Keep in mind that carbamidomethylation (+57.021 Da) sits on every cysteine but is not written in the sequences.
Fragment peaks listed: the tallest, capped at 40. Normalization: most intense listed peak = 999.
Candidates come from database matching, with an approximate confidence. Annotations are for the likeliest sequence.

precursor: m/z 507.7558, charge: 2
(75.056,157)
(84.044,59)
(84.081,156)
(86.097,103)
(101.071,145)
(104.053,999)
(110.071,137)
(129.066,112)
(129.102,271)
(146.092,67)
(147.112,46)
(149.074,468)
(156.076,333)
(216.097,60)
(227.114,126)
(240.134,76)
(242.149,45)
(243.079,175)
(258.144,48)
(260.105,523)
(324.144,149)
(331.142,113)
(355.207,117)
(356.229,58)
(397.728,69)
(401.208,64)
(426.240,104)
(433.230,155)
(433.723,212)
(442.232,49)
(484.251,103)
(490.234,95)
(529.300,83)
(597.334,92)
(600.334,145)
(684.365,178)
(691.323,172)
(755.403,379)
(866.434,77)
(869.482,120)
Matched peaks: 156.076 is y1, 227.114 is y2, 355.207 is y3, 484.251 is y4, 597.334 is y5, 684.365 is y6, 755.403 is y7, 442.232 is y8 2+, 260.105 is b2, 331.142 is b3, 866.434 is y8-NH3, 433.230 is y8-H2O 2+, 433.723 is y8-NH3 2+, 243.079 is b2-NH3, 240.134 is EK-H2O internal, 258.144 is EK internal, 84.044 is imm. E-H2O, 84.081 is imm. K-NH3, 86.097 is imm. L/I, 101.071 is imm. Q, 104.053 is imm. M, 110.071 is imm. H
First choice: MQASIEKAH
Probability: 0.99
Calculated mass: 1013.4964 Da
Cleavages seen: 8 of 8
Protein match: Nucleophosmin (Npm1, Q5BL09)
Location: 249-257
Protein's organism: Mus musculus
Precursor neutral mass: 1013.497 Da

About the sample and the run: The study covers Homo sapiens and Mus musculus. Proteins were subjected to digestion with trypsin. The peptides were measured on Q Exactive.